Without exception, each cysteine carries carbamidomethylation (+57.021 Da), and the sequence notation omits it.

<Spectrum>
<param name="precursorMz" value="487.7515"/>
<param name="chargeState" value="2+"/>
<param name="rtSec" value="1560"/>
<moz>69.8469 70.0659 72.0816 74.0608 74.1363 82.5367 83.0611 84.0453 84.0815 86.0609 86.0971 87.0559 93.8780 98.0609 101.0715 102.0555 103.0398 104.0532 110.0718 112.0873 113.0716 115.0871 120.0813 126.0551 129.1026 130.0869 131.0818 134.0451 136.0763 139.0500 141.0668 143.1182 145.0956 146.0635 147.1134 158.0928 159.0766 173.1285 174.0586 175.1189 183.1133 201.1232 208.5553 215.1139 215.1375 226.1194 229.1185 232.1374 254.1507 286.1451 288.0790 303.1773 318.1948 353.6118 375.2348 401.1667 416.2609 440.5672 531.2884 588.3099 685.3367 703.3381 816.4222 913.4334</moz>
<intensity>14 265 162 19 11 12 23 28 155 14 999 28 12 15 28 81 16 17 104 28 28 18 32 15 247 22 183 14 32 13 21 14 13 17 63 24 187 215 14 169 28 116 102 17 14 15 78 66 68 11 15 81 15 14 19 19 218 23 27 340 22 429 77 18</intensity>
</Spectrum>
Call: ASLDGDLAGR
Chance of being right: 0.99
Calculated mass: 973.4829 Da | Mass error: +5.7 ppm | Matched intensity: 65% | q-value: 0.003 | Source protein: Creatine kinase B-type (CKB, A0ABI7XBY7) | Protein positions: 246-255 | Precursor neutral mass: 973.488 Da | Specificity: one end was not made by the enzyme | Stretches of unproven order: A1-S2
Fragment annotation: 86.0971 L/I immonium | 112.0873 R-NH3 immonium | 131.0818 a2 | 141.0668 b2-H2O | 158.0928 y1-NH3 | 159.0766 b2 | 173.1285 int SL-CO | 175.1189 y1 | 183.1133 int SL-H2O | 201.1232 int SL | 215.1139 y2-NH3 | 229.1185 int LD | 232.1374 y2 | 254.1507 b3-H2O | 286.1451 y6-NH3++ | 303.1773 y3 | 401.1667 int LDGD | 416.2609 y4 | 531.2884 y5 | 588.3099 y6 | 703.3381 y7 | 816.4222 y8

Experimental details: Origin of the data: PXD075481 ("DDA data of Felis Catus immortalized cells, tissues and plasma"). The sample is from Felis catus. Tissue homogenized in 8 M urea, reduced (TCEP), alkylated (iodoacetamide), trypsin digested, C18 cleaned; nanoLC DDA on Q Exactive HF, mostly 4 h gradients, three replicate runs per tissue. Sample conditions: material: brain tissue; health: healthy. The proteins underwent trypsin digestion. Data were collected with HCD fragmentation on Q Exactive HF.